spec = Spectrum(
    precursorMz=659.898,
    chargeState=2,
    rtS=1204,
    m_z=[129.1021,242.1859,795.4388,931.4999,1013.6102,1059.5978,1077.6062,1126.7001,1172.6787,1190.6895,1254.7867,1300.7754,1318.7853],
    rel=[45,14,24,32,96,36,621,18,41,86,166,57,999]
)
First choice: KLPGKGKSTM[Oxidation]KK (prob. 0.90)
Modified residues: oxidation on M10 | Calculated monoisotopic mass: 1317.7802 Da | Cleavages seen: 4 of 11 | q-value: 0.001 | Protein: Heterochromatin protein 1-binding protein 3 (HP1BP3, Q5SSJ5) | Protein positions: 536-547 | Taxon: Homo sapiens | Measured neutral mass: 1317.781 Da | Residues the ladder does not order: P3-K5, G6-K11
Peak labels: 795.4388 [y7], 1077.6062 [y10 +PGK], 1190.6895 [y11 +L], 242.1859 [b2 +KL], 1172.6787 [b11], 129.1021 [y1-H2O], 1013.6102 [y10-CH4SO], 1059.5978 [y10-H2O], 1318.7853 [precursor]

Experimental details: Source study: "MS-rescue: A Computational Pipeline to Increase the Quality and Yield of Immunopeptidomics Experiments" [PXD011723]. The material is from Homo sapiens. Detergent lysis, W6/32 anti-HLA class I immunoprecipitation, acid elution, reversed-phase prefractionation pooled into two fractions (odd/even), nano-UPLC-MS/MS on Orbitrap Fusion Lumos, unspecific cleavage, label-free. The analysis was done without digesting the sample with a protease. Measurements were performed with Orbitrap Fusion Lumos as the instrument.